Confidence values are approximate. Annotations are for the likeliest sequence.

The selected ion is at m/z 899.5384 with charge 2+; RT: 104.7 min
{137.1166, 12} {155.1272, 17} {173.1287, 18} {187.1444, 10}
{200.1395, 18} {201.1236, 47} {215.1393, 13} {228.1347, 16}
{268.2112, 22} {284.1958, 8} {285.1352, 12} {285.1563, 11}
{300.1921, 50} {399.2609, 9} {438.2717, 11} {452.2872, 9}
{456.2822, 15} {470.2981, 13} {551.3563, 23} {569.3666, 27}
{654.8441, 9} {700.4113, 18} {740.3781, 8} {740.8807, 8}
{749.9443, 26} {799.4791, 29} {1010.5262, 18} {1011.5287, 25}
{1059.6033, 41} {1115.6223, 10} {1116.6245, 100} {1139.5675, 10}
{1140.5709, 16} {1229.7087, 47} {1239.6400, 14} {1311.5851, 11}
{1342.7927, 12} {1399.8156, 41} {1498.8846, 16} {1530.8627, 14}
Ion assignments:
- y1-H2O, 137.1166
- y1, 155.1272
- a2, 173.1287
- int. IT-CO, 187.1444
- int. NI-CO, 200.1395
- b2, 201.1236
- int. IT, 215.1393
- int. NI, 228.1347
- y2, 268.2112
- int. GLI, 284.1958
- b3, 300.1921
- b4, 399.2609
- b5-H2O, 438.2717
- b5, 456.2822
- b6-H2O, 551.3563
- b6, 569.3666
- y13++, 700.4113
- y14++, 749.9443
- y15++, 799.4791
- y9, 1059.6033
- y10, 1116.6245
- y11, 1229.7087
- y12, 1342.7927
- y13, 1399.8156
- y14, 1498.8846
- b15, 1530.8627
Possible peptides:
1) TVVVGLIGPNITK(+8.01)DDLK(+8.01), 99%
PTMs: a heavy SILAC label on K13 and a heavy SILAC label on K17
Chemical formula: C68[13C]12H140N16[15N]4O25
Cleavages seen: 9 of 16
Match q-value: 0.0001
Organism: Drosophila melanogaster

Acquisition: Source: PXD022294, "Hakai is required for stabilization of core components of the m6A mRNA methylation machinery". Biological source: Drosophila melanogaster. Sample details: strain: S2R+; material: cells; silac mix: Hakai knockdown (heavy) vs lacZ control knockdown (light), forward. The protease used was trypsin. Fragment spectra were generated by HCD and measured on Q Exactive Plus.